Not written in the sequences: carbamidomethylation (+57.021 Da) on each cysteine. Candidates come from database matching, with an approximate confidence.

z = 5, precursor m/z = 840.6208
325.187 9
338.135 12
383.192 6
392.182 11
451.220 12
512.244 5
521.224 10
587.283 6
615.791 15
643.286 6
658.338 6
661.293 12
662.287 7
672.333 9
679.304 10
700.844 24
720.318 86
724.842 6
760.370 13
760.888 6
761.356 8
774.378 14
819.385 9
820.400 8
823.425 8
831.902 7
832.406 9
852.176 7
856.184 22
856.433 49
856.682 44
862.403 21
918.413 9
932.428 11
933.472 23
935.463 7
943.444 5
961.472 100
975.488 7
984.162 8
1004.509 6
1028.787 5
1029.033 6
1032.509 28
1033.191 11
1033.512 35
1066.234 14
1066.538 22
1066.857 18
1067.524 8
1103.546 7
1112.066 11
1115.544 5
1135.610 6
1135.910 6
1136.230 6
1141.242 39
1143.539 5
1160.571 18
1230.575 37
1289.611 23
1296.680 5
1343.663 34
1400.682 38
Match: TFSGANTVPQVFFNSEHLGGNDDVQKLHEDGKLEELVK 60%
Measured neutral mass: 4198.068 Da
Peak assignments:
- y11, 1296.68
- y20^2+, 1112.07
- y26^3+, 984.16
- y27^3+, 1033.19
- y30^3+, 1141.24
- b7, 679.30
- b17^2+, 932.43
- y20-17^2+, 1103.55
- b7-18, 661.29
- b7-17, 662.29
- b8-18, 760.37
- b8-17, 761.36

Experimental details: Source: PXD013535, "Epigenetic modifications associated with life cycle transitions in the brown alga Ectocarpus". Sample source (organism): Ectocarpus siliculosus. The protein sample was treated with trypsin for digestion. Spectra were acquired by HCD fragmentation; the instrument was Q Exactive HF-X.